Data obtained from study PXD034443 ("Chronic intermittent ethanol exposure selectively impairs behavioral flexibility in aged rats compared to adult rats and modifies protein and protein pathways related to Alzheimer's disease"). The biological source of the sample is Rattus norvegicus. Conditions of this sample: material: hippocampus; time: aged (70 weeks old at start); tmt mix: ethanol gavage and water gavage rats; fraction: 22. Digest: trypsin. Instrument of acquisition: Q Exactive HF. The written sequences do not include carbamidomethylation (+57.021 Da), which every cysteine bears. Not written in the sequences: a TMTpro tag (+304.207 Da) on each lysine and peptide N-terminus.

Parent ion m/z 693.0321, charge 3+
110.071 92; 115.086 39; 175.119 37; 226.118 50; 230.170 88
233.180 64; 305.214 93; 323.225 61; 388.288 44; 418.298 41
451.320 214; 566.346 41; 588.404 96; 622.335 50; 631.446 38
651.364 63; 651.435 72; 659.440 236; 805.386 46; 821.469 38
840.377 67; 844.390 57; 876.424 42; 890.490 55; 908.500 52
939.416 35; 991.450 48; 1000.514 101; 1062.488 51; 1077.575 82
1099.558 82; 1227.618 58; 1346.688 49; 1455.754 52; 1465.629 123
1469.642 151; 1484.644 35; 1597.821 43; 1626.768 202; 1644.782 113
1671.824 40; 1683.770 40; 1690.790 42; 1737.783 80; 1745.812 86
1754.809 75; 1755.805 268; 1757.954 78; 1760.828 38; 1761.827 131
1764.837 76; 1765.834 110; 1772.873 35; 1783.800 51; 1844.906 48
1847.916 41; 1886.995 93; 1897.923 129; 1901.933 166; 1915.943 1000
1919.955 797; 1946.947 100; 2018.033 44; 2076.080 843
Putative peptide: TSELNLDQFHDK, carrying a sodium ion in place of a proton (+21.982 Da) at an undetermined site (40%); or anything else (60%)
Observed mass: 2076.074 Da
Peak labels:
110.071 92 immonium H; 115.086 39 ?; 175.119 37 ?; 226.118 50 ?; 230.170 88 ?
233.180 64 ?; 305.214 93 cleaved tag; 323.225 61 ?; 388.288 44 ?; 418.298 41 ?
451.320 214 y1; 566.346 41 y2; 588.404 96 ?; 622.335 50 b3; 631.446 38 ?
651.364 63 ?; 651.435 72 ?; 659.440 236 ?; 805.386 46 ?; 821.469 38 ?
840.377 67 ?; 844.390 57 ?; 876.424 42 ?; 890.490 55 ?; 908.500 52 ?
939.416 35 ?; 991.450 48 ?; 1000.514 101 ?; 1062.488 51 ?; 1077.575 82 ?
1099.558 82 b7; 1227.618 58 b8; 1346.688 49 ?; 1455.754 52 y9; 1465.629 123 ?
1469.642 151 ?; 1484.644 35 ?; 1597.821 43 ?; 1626.768 202 b11; 1644.782 113 ?
1671.824 40 y11; 1683.770 40 ?; 1690.790 42 ?; 1737.783 80 ?; 1745.812 86 ?
1754.809 75 ?; 1755.805 268 ?; 1757.954 78 ?; 1760.828 38 ?; 1761.827 131 ?
1764.837 76 ?; 1765.834 110 ?; 1772.873 35 ?; 1783.800 51 ?; 1844.906 48 ?
1847.916 41 ?; 1886.995 93 ?; 1897.923 129 ?; 1901.933 166 ?; 1915.943 1000 ?
1919.955 797 ?; 1946.947 100 ?; 2018.033 44 ?; 2076.080 843 ?